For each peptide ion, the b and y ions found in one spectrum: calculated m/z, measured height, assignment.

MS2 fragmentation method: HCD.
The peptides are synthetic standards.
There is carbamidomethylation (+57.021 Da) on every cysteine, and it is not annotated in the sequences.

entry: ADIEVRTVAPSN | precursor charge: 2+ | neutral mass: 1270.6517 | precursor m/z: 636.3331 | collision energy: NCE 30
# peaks
133.061 : 19 (y(1))
187.071 : 7 (b(2))
220.093 : 18 (y(2))
300.155 : 6 (b(3))
317.146 : 100 (y(3))
388.183 : 19 (y(4))
429.198 : 5 (b(4))
442.745 : 1 (b(8)++)
478.264 : 1 (b(9)++)
526.790 : 2 (b(10)++)
528.266 : 2 (b(5))
684.367 : 4 (b(6))
744.400 : 10 (y(7))
785.415 : 5 (b(7))
843.468 : 11 (y(8))
884.484 : 24 (b(8))
955.521 : 100 (b(9))
972.511 : 13 (y(9))
1085.595 : 2 (y(10))
1139.605 : 9 (b(11))

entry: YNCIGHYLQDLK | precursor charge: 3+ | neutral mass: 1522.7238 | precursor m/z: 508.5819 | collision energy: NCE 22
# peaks
147.113 : 6 (y(1))
260.197 : 40 (y(2))
278.114 : 23 (b(2))
373.158 : 3 (b(6)++)
438.144 : 8 (b(3))
458.748 : 1 (y(7)++)
487.259 : 23 (y(8)++)
543.801 : 14 (y(9)++)
616.366 : 6 (y(5))
623.816 : 100 (y(10)++)
632.774 : 28 (b(10)++)
680.838 : 71 (y(11)++)
779.430 : 7 (y(6))
973.510 : 3 (y(8))

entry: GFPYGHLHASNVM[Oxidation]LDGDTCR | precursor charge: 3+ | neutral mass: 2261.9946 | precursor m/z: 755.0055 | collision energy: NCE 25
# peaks
205.097 : 10 (b(2))
492.200 : 10 (y(8)++)
591.278 : 10 (b(11)++)
608.246 : 30 (y(5))
640.812 : 30 (b(12)++)
714.330 : 50 (b(13)++)
723.273 : 50 (y(6))
770.872 : 40 (b(14)++)
836.357 : 50 (y(7))
899.902 : 30 (y(16)++)
981.433 : 40 (y(17)++)
983.392 : 40 (y(8))
1029.960 : 100 (y(18)++)

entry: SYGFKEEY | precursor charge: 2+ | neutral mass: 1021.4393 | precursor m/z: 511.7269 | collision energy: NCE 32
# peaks
182.081 : 57 (y(1))
251.103 : 31 (b(2))
308.124 : 14 (b(3))
440.166 : 2 (y(3))
455.193 : 1 (b(4))
468.211 : 4 (y(7)++)
568.261 : 37 (y(4))
712.330 : 9 (b(6))
715.330 : 14 (y(5))
772.351 : 100 (y(6))
841.373 : 12 (b(7))
935.415 : 4 (y(7))

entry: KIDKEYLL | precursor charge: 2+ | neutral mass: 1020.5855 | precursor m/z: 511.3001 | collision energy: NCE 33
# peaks
132.102 : 91 (y(1))
242.186 : 35 (b(2))
245.186 : 83 (y(2))
333.197 : 4 (y(5)++)
357.213 : 57 (b(3))
389.211 : 48 (b(6)++)
445.753 : 57 (b(7)++)
485.308 : 30 (b(4))
614.351 : 35 (b(5))
665.387 : 30 (y(5))
777.414 : 100 (b(6))
780.414 : 83 (y(6))
890.498 : 70 (b(7))
893.498 : 57 (y(7))

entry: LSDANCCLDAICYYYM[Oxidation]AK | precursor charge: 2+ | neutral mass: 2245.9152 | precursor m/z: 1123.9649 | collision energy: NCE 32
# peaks
147.113 : 12 (y(1))
201.123 : 10 (b(2))
218.150 : 21 (y(2))
316.150 : 38 (b(3))
365.185 : 55 (y(3))
387.187 : 12 (b(4))
501.230 : 37 (b(5))
528.249 : 78 (y(4))
661.261 : 19 (b(6))
691.312 : 60 (y(5))
821.292 : 13 (b(7))
854.375 : 34 (y(6))
934.376 : 4 (b(8))
1014.406 : 100 (y(7))
1049.403 : 5 (b(9))
1120.440 : 9 (b(10))
1127.490 : 34 (y(8))
1198.527 : 41 (y(9))
1233.524 : 4 (b(11))
1313.554 : 47 (y(10))
1426.638 : 27 (y(11))
1586.669 : 22 (y(12))
1746.699 : 11 (y(13))